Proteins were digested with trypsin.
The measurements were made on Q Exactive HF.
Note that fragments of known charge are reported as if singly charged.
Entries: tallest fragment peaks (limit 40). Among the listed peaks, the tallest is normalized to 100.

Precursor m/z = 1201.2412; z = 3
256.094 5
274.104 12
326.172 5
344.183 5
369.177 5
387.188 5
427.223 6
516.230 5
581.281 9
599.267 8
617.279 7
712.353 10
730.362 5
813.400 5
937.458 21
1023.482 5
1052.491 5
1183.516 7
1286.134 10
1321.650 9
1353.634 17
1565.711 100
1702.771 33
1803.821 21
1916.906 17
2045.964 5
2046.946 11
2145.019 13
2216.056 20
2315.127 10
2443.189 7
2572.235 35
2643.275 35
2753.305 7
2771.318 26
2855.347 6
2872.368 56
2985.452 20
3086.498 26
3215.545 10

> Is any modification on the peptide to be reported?
Yes. To report: carbamidomethylation on C31.

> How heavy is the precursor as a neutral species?
The calculation (m/z − 1.00728) × 3 returns 3600.702 Da.

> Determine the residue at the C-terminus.
Residue: arginine (R).

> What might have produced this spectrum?
GDTLETLTEAGAQVAVELTHPDAVMDNLEFC[Carbamidomethyl]VR
How sure: high, 99%
Other possibilities: none close

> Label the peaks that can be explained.
y7 (937.458), y8 (1052.491), y9 (1183.516), y11 (1353.634), y13 (1565.711), y14 (1702.771), y15 (1803.821), y16 (1916.906), y17 (2045.964), y17 2+ (1023.482), y18 (2145.019), y19 (2216.056), y20 (2315.127), y21 (2443.189), y23 2+ (1286.134), y24 2+ (1321.650), y25 (2771.318), y26 (2872.368), y27 (2985.452), y28 (3086.498), y29 (3215.545), b3 (274.104), b4 (387.188), b5 (516.230), b6 (617.279), b7 (730.362), y25-H2O (2753.305), y26-NH3 (2855.347), b3-H2O (256.094), b4-H2O (369.177), b6-H2O (599.267), b7-H2O (712.353), b8-H2O (813.400), int TLE-H2O (326.172), int TLE (344.183)

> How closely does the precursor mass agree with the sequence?
Referenced to the computed m/z of 1201.2431, the error is -1.6 ppm.

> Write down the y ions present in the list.
y7, y8, y9, y11, y13, y14, y15, y16, y17, y18, y19, y20, y21, y23, y24, y25, y26, y27, y28 and y29.

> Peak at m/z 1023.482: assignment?
The m/z 1023.482 peak is y17 2+, meaning the last 17 residues (ELTHPDAVMDNLEFCVR), charge 2+.